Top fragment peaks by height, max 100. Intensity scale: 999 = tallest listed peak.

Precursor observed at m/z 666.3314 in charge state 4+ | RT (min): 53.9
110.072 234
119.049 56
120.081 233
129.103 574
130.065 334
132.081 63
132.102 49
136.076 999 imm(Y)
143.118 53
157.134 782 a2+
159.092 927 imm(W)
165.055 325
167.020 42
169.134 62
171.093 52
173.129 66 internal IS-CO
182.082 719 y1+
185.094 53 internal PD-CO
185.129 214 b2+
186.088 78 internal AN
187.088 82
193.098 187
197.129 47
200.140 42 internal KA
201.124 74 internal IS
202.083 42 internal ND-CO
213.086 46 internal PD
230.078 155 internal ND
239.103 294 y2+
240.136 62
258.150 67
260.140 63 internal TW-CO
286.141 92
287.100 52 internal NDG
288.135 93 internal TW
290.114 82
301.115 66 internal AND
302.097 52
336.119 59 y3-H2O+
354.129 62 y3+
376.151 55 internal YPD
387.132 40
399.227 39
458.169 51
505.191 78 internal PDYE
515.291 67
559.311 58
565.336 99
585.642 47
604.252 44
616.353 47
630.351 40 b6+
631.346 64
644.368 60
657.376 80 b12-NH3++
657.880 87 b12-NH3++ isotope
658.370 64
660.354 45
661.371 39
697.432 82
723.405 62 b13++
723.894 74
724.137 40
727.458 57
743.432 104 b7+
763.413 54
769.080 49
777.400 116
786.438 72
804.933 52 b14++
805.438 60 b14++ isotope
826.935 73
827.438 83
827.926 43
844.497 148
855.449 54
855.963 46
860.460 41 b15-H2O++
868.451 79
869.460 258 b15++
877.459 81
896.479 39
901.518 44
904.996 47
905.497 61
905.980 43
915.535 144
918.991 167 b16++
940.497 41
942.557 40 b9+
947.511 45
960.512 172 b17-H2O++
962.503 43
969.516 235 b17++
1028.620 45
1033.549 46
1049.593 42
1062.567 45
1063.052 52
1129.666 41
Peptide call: AISTEKIKAKYPDYEVTWANDGY
Assignment confidence: 99%
Chemical formula: C122H180N28O39
Explained intensity: 54%
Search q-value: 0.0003
Residues the ladder does not order: A1-I2, S3-K6, K8-A9, K10-D13, W18-N20

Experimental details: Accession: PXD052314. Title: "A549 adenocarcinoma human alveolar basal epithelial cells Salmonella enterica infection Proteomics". Species in the dataset: Escherichia coli and Homo sapiens. Sample details: strain: A549; material: cells. Take into account that no protease digestion was applied to these peptides. Instrument used: Orbitrap Exploris 480. Fragmentation used: HCD.